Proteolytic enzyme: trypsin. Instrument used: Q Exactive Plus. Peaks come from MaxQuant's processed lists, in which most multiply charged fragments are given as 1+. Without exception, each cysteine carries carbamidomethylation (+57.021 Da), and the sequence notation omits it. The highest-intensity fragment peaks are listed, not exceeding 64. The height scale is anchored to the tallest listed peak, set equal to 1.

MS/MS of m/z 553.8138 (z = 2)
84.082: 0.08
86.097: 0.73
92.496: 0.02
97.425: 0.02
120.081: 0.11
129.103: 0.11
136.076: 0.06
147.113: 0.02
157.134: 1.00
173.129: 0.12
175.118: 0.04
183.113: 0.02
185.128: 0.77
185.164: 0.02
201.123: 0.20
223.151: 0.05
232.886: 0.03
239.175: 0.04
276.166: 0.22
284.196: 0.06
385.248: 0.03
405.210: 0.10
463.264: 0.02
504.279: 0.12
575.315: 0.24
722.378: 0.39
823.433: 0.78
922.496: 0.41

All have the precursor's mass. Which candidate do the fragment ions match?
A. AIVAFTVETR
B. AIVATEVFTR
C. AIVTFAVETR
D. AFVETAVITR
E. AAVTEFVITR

AIVTFAVETR (C).

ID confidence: 0.99
Peaks accounted for:
a2: 157.134
y7: 823.433
b2: 185.128
Imm-L/I: 86.097
y8: 922.496
y6: 722.378
y5: 575.315
y2: 276.166
internal VT: 201.123
y4: 504.279
internal VT-28: 173.129
Imm-F: 120.081
y3: 405.210
b3: 284.196
y1: 175.118
b4: 385.248
internal VT-18: 183.113